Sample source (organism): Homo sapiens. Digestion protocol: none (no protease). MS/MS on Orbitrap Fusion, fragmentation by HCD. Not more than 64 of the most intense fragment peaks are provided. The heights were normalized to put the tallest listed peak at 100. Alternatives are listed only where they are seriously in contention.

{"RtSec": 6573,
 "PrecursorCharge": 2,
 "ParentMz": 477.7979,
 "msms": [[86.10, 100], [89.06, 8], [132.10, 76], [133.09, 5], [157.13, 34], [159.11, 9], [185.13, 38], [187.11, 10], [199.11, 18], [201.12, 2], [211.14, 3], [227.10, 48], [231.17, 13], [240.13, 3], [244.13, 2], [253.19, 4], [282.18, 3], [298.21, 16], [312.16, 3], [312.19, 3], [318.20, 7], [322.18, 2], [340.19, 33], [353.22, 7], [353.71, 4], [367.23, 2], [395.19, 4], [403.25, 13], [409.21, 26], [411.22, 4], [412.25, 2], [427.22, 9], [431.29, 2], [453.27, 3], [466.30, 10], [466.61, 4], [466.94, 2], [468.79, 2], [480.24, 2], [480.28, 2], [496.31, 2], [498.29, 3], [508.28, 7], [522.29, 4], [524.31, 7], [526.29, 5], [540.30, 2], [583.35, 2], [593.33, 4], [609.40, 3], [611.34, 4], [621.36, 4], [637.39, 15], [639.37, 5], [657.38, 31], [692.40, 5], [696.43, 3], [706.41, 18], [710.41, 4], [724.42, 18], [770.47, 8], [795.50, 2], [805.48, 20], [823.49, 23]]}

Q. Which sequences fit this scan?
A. ALLPELSVL
Reliability: very strong, 99%

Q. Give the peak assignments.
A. 86.10 = imm. L/I | 132.10 = y1 | 157.13 = a2 | 159.11 = int(SV-CO) | 185.13 = b2 | 187.11 = int(SV) | 199.11 = int(PE-CO) | 201.12 = int(LS) | 211.14 = int(LP) | 227.10 = int(PE) | 231.17 = y2 | 298.21 = b3 | 318.20 = y3 | 322.18 = int(LPE-H2O) | 340.19 = int(LPE) | 427.22 = int(PELS) | 431.29 = y4 | 453.27 = int(LLPE) | 468.79 = precursor-H2O²⁺ | 496.31 = a5 | 524.31 = b5 | 526.29 = int(PELSV) | 609.40 = a6 | 637.39 = b6 | 639.37 = y6-H2O | 657.38 = y6 | 696.43 = a7 | 706.41 = b7-H2O | 724.42 = b7 | 770.47 = y7 | 795.50 = a8 | 805.48 = b8-H2O | 823.49 = b8

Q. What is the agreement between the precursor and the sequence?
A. A theoretical m/z of 477.7971 puts the error at +1.6 ppm.

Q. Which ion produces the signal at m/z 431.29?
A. The signal at m/z 431.29 corresponds to y4, namely the last 4 residues (LSVL), charge 1+.

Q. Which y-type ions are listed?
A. y1, y2, y3, y4, y6 and y7.